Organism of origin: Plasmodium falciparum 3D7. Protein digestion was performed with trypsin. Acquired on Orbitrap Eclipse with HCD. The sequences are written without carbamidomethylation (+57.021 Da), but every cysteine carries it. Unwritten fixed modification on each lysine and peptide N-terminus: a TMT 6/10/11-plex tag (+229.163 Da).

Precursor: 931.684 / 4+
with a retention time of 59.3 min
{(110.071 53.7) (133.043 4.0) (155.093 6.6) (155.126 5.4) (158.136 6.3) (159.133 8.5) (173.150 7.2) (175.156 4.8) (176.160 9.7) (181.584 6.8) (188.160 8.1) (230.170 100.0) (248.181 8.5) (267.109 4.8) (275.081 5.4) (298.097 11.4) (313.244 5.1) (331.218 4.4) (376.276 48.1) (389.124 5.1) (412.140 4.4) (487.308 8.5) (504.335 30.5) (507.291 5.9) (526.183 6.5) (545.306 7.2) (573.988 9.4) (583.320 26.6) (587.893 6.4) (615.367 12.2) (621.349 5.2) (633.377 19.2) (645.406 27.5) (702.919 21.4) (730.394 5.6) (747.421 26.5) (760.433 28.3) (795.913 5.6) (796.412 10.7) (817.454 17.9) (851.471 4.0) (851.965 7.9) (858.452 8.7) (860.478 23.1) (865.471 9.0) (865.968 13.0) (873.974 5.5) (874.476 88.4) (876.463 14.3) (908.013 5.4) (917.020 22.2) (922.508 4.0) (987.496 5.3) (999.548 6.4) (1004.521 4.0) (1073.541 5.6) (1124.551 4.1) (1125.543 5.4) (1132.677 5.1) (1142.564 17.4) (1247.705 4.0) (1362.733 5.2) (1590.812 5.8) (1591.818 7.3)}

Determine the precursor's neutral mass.
The m/z less the proton mass (1.00728), all multiplied by 4, is 3722.707 Da.

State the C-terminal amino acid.
K = lysine.

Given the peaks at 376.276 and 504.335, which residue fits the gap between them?
Gap 128.059: glutamine (Q), residue mass 128.059.

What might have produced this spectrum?
TKKEDDDNNIHCNNS[+79.9663]S[+79.9663]QENEQK (0.99)

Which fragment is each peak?
imm. H at 110.071, imm. C(cam) at 133.043, tag ion at 230.170, int CN at 275.081, int HC at 298.097, b1 at 331.218, y1 at 376.276, int CNN at 389.124, int HCN at 412.140, y2-NH3 at 487.308, y2 at 504.335, b7+++ at 507.291, int HCNN at 526.183, b8+++ at 545.306, b9+++ at 583.320, b4++ at 587.893, y3-H2O at 615.367, y3 at 633.377, b5++ at 645.406, b6++ at 702.919, y4-NH3 at 730.394, y4 at 747.421, b7++ at 760.433, b8++ at 817.454, y5-H2O at 858.452, b9-H2O++ at 865.471, b9-NH3++ at 865.968, b9++ at 874.476, y5 at 876.463, b10-NH3++ at 922.508, y6-NH3 at 987.496, b11++ at 999.548, y6 at 1004.521, y7-H3PO4 at 1073.541

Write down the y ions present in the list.
y1, y2, y3, y4, y5 and y6.